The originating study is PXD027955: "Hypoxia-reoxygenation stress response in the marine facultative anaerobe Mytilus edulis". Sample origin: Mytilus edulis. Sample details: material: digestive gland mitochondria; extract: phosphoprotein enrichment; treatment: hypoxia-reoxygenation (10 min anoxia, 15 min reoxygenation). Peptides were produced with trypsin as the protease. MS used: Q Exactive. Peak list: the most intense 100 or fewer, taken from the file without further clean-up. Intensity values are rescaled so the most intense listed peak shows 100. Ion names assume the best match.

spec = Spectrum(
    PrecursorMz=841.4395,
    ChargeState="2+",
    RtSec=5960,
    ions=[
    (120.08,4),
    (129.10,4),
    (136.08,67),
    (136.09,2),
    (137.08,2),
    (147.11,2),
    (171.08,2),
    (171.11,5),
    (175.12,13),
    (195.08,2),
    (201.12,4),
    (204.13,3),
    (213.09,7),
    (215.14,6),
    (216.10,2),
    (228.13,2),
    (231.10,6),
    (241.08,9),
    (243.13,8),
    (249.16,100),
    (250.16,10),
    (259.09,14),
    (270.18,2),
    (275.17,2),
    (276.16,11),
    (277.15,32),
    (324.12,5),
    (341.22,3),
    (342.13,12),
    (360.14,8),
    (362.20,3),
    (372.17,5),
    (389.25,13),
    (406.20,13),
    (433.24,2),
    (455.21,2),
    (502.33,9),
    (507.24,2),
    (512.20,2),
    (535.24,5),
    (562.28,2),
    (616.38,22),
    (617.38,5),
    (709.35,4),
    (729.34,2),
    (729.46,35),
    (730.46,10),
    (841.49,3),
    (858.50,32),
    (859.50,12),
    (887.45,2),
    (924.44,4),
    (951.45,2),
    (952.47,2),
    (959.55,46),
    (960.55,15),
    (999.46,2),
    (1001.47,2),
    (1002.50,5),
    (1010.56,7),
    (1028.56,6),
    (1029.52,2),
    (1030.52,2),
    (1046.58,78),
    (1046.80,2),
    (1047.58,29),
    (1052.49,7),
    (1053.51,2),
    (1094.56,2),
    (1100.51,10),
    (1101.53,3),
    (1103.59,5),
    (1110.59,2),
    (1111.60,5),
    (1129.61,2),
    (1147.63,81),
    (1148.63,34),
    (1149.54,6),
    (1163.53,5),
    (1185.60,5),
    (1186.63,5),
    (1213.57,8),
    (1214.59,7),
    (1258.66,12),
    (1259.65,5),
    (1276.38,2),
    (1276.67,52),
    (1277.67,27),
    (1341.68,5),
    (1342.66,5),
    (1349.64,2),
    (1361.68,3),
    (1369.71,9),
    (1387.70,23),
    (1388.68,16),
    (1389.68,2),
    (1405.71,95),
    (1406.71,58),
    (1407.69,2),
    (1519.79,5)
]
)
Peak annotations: 175.12 y1 +R, 276.16 y2 +T, 389.25 y3 +L, 502.33 y4 +L, 616.38 y5 +N, 729.46 y6 +L, 858.50 y7 +E, 959.55 y8 +T, 1046.58 y9 +S, 1147.63 y10 +T, 1276.67 y11 +E, 1405.71 y12 +E, 277.15 b2 +YI, 406.20 b3 +E, 535.24 b4 +E, 1028.56 y9-H2O, 1129.61 y10-H2O, 1258.66 y11-H2O, 1387.70 y12-H2O, 1388.68 b12-H2O, 249.16 a2, 213.09 internal ET-H2O, 215.14 internal LT, 228.13 internal LN, 231.10 internal ET, 241.08 internal EE-H2O, 243.13 internal IE, 259.09 internal EE, 341.22 internal LNL, 342.13 internal EET-H2O, 360.14 internal EET, 372.17 internal IEE, 136.08 imm. Y, 137.08 imm. Y 13C, 250.16 a2 13C, 617.38 y5 13C, 730.46 y6 13C, 859.50 y7 13C, 960.55 y8 13C, 1047.58 y9 13C, 1148.63 y10 13C, 1259.65 y11-H2O 13C, 1277.67 y11 13C, 1389.68 b12-H2O 13C, 1406.71 y12 13C
Possible identities:
* YIEETSTELNLLTR (prob. 0.99)
Mass error: +4.4 ppm
Intensity explained: 84%
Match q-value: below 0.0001
From protein: Choline transporter-like protein (MEDL_39731, A0A8S3TC62)
Species: Mytilus edulis
Precursor neutral mass: 1680.864 Da